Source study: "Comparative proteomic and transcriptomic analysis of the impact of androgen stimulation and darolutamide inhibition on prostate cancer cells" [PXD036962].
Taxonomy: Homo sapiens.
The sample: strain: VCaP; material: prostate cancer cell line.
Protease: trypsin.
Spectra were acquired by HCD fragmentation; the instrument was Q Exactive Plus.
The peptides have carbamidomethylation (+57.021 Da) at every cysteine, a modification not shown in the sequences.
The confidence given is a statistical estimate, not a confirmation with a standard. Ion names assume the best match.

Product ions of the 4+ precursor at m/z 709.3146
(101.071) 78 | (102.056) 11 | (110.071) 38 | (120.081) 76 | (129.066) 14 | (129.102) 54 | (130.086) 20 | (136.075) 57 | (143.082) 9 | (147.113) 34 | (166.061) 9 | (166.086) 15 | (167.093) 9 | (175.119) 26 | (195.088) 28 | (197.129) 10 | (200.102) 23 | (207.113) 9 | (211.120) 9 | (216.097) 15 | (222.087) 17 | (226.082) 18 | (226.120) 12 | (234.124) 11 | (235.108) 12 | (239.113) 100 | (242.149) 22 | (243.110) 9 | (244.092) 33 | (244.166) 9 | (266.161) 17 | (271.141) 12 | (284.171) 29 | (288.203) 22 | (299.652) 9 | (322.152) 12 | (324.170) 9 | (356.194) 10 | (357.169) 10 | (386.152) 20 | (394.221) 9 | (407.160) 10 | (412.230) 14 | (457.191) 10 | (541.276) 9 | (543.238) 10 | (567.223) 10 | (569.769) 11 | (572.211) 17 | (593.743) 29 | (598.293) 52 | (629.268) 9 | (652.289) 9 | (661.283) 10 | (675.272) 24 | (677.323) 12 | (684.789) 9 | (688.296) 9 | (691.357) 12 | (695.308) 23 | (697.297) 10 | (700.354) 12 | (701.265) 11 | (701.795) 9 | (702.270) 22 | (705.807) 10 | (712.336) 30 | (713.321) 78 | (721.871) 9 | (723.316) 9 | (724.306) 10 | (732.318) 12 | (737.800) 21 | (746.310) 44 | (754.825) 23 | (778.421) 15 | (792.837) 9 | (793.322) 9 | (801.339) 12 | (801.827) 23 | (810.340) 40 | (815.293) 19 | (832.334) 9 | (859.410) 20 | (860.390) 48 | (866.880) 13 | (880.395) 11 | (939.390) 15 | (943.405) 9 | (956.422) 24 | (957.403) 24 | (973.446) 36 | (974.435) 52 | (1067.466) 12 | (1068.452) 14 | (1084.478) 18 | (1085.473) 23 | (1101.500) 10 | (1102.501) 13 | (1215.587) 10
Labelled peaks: [(239.113, "b2"), (101.071, "imm(Q)"), (713.321, "y6"), (120.081, "imm(F)"), (136.075, "imm(Y)"), (129.102, "y1-H2O"), (598.293, "y5"), (974.435, "y8"), (860.390, "y7"), (746.310, "b13^2+"), (810.340, "b14^2+"), (110.071, "imm(H)"), (147.113, "y1"), (244.092, "int(EN)"), (284.171, "y2"), (593.743, "b10^2+"), (675.272, "b11^2+"), (957.403, "y8-NH3"), (956.422, "y8-H2O"), (1085.473, "y9-NH3"), (695.308, "y6-H2O"), (801.827, "b14-NH3^2+"), (200.102, "y5^3+"), (242.149, "int(QL)"), (702.270, "b12-NH3^2+"), (737.800, "b13-NH3^2+"), (386.152, "b3"), (130.086, "y1-NH3"), (815.293, "b7"), (1084.478, "y9-H2O"), (226.082, "int(EN-H2O)"), (572.211, "b5"), (266.161, "y2-H2O"), (216.097, "int(EN-CO)"), (412.230, "y3"), (866.880, "b15^2+"), (1102.501, "y9"), (322.152, "b3-CH4SO"), (235.108, "int(YA)"), (801.339, "b14-H2O^2+"), (271.141, "y4^2+"), (701.265, "b6"), (102.056, "imm(E)"), (880.395, "y15-H2O^2+"), (357.169, "y6^2+"), (1215.587, "y10"), (543.238, "y9-NH3^2+"), (457.191, "b4"), (356.194, "int(LQN)"), (299.652, "y5^2+"), (943.405, "b8"), (243.110, "int(QN)"), (207.113, "int(YA-CO)"), (394.221, "y3-H2O"), (211.120, "a2"), (143.082, "int(AA)"), (541.276, "y4"), (701.795, "b12-H2O^2+")]
Best hit: THM(ox)ADENKNEYAAQLQNFN(deam)GEQHK
ID confidence: 95%
Other possibilities: none found
Calculated monoisotopic mass: 2833.2362 Da; Mass error: -2.4 ppm; Intensity explained: 72%; Measured neutral mass: 2833.229 Da; Residues whose order the peaks leave open: T1-H2, N9-E10